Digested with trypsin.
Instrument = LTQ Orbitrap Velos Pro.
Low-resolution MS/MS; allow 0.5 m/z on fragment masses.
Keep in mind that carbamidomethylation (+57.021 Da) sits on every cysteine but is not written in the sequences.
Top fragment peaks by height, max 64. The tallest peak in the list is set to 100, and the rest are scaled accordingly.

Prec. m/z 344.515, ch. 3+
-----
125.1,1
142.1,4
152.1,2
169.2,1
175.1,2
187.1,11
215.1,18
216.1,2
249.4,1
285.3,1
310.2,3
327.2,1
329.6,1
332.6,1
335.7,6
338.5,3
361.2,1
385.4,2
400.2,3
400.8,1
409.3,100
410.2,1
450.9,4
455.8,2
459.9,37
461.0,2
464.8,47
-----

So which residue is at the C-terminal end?
Residue: arginine (R).

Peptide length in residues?
The peptide has 9 residues.

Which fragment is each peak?
y1	175.1
y6^2+	335.7
y7^2+	409.3
y8^2+	459.9
b2	215.1
y7-H2O^2+	400.2
y8-H2O^2+	450.9
a2	187.1
parent-H2O^3+	338.5

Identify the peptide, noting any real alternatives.
LTFTAHADR 0.99

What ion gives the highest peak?
At m/z 409.3: y7^2+, corresponding to the last 7 residues (FTAHADR), charge 2+.